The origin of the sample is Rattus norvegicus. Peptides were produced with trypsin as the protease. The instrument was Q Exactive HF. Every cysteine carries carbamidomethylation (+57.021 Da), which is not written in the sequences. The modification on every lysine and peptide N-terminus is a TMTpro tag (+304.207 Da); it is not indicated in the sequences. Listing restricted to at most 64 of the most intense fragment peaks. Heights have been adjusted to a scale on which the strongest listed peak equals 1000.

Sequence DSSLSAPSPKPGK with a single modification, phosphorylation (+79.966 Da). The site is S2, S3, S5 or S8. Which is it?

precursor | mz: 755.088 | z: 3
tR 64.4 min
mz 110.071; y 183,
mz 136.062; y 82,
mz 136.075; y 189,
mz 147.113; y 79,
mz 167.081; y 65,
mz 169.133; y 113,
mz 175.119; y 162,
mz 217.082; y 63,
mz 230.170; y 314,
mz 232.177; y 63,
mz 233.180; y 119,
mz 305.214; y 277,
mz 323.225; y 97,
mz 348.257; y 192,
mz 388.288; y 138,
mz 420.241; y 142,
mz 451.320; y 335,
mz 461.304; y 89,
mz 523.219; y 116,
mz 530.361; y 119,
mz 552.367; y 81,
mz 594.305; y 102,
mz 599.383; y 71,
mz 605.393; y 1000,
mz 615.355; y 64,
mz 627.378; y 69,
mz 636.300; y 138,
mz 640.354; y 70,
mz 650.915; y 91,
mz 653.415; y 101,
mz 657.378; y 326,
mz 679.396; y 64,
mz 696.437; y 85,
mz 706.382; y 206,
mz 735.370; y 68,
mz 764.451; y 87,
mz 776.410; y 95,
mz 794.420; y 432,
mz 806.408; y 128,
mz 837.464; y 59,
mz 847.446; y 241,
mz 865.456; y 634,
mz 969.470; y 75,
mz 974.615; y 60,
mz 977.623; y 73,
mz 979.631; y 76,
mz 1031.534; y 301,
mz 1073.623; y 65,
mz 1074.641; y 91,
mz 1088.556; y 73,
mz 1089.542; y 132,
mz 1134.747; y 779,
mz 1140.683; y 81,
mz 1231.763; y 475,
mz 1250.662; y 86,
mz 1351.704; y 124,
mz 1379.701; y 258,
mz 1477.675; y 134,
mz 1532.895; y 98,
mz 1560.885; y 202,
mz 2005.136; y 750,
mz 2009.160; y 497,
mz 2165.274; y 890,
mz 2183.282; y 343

Agreement with b(5) at 794.420 and b(6) at 865.456 is found for S8 but not for S5. With the modification on S8 there is a fit to b(3) at 594.305, b(5) at 794.420 and b(6) at 865.456; with it on S3 there is not. Modification at S8 explains b(3) at 594.305, b(5) at 794.420 and b(6) at 865.456; modification at S2 does not. Modified at S8: DSSLSAPS(ph)PKPGK.

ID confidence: high, 99%
What each peak is:
305.214	intact tag
420.241	b(1)
451.320	y(1)
594.305	b(3)
605.393	y(3)
650.915	y(7)-H3PO4^2
776.410	b(5)-H2O
794.420	b(5)
837.464	a(6)
847.446	b(6)-H2O
865.456	b(6)
1031.534	b(8)-H3PO4
1134.747	y(5)
1560.885	b(10)-H3PO4